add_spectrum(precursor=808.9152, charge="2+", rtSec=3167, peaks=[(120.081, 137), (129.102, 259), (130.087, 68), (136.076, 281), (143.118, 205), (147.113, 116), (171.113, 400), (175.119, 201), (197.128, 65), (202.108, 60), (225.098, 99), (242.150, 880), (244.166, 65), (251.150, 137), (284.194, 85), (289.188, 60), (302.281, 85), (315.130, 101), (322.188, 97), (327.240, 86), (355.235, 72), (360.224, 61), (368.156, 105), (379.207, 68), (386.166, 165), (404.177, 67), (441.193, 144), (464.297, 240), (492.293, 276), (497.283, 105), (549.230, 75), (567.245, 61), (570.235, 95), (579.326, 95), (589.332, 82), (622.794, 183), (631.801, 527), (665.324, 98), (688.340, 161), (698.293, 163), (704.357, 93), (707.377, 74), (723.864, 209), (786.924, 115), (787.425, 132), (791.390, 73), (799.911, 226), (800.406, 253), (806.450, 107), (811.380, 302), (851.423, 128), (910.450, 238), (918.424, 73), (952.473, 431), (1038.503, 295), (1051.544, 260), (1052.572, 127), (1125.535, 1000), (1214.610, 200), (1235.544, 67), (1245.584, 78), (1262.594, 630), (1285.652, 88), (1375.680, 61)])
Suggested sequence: GIALHSQVIQEYCR
Probability correct: 0.99
Formula: C70H113N21O21S | Monoisotopic mass: 1615.8141 Da | Intensity explained: 67% | Backbone bonds with an ion: 11 of 13 | Taxon: Ectocarpus siliculosus | Observed mass: 1615.816 Da | Residues whose order the peaks leave open: G1-I2, Y12-C13
Ion assignments: immonium Y at 136.076, a2 at 143.118, b2 at 171.113, y1 at 175.119, int. HS at 225.098, b3 at 242.150, int. LH at 251.150, int. ALH at 322.188, a4 at 327.240, b4 at 355.235, y3 at 441.193, a5 at 464.297, b5 at 492.293, y4 at 570.235, b6 at 579.326, y10-H2O^2+ at 622.794, y10^2+ at 631.801, y11^2+ at 688.340, y5 at 698.293, b7 at 707.377, y12^2+ at 723.864, prec-H2O^2+ at 799.911, prec-NH3^2+ at 800.406, b8 at 806.450, y6 at 811.380, y7 at 910.450, y8 at 1038.503, y9 at 1125.535, y10 at 1262.594, y11 at 1375.680

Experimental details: Origin (species): Ectocarpus siliculosus. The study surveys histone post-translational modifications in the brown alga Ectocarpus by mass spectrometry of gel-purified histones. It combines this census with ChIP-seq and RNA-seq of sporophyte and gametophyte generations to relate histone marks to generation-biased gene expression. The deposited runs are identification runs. Experimental condition: strain: Ec32; material: histones from isolated nuclei; extract: acid-extracted histones, SDS-PAGE gel band, protease digest. Digestion was done with trypsin. Which instrument and fragmentation? Q Exactive HF-X and HCD.